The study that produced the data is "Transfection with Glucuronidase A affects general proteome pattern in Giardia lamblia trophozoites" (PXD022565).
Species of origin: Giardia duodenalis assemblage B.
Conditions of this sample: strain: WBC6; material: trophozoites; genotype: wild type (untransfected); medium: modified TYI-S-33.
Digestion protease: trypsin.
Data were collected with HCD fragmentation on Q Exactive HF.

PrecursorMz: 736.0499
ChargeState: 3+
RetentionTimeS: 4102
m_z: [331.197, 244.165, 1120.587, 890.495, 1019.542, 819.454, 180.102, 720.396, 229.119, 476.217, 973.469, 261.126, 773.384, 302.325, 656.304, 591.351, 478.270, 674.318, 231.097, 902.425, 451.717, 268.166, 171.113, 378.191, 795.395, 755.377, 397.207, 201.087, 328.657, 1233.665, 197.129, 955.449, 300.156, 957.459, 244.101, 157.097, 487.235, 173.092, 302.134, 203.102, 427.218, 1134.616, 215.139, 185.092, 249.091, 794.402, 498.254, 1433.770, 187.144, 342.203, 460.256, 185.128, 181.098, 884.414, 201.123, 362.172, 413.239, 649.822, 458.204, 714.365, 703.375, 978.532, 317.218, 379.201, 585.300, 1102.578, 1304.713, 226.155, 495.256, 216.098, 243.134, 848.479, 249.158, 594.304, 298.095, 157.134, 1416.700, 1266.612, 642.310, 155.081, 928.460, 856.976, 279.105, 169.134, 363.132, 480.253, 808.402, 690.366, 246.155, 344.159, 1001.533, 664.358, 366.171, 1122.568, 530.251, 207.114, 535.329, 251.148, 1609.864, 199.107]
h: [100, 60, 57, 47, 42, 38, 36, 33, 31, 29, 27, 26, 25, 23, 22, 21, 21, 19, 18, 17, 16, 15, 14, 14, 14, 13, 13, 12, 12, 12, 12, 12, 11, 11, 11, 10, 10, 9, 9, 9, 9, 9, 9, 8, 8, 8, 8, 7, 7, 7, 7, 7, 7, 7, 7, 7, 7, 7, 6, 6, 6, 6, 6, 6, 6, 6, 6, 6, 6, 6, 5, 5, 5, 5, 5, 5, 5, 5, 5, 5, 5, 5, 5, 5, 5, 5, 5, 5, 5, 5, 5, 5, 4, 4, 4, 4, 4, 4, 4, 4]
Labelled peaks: 157.097: y3-H2O++, 157.134: int. AL-CO, 171.113: int. AV, 173.092: int. EA-CO, 181.098: int. PT-H2O, 185.092: int. SP, 185.128: int. AL, 187.144: int. LT-CO, 197.129: b2-CH4SO+, 199.107: int. PT, 201.087: int. EA, 201.123: int. TV, 203.102: int. TE-CO, 215.139: int. LT, 216.098: int. TN, 226.155: y2-H2O+, 229.119: int. VE, 231.097: int. TE, 243.134: int. EL, 244.165: y2+, 249.091: int. M(ox)T, 261.126: b2+, 300.156: int. VEA, 302.134: int. TEA, 331.197: y3+, 342.203: int. VEL, 344.159: b3-H2O+, 362.172: b3+, 363.132: int. M(ox)TN, 413.239: int. VEAL, 427.218: int. PTVE, 458.204: b4-H2O+, 460.256: y4-H2O+, 476.217: b4+, 478.270: y4+, 498.254: int. PTVEA, 591.351: y5+, 656.304: b6-H2O+, 674.318: b6+, 703.375: y6-NH3+, 720.396: y6+, 755.377: b7-H2O+, 773.384: b7+, 819.454: y7+, 884.414: b8-H2O+, 890.495: y8+, 902.425: b8+, 955.449: b9-H2O+, 973.469: b9+, 1001.533: y9-H2O+, 1019.542: y9+, 1102.578: y10-H2O+, 1120.587: y10+, 1233.665: y11+, 1304.713: y12+, 1416.700: y13-NH3+, 1433.770: y13+
Assignment: IM(ox)TNPTVEALTEAVELFSPK
How sure: almost certain
Other contenders: -
Chemical formula: C98H160N22O33S; Calculated mass: 2205.1239 Da; Precursor mass error: +1.8 ppm; Share of listed intensity explained: 73%; Backbone bonds with an ion: 16 of 19; Neutral mass: 2205.128 Da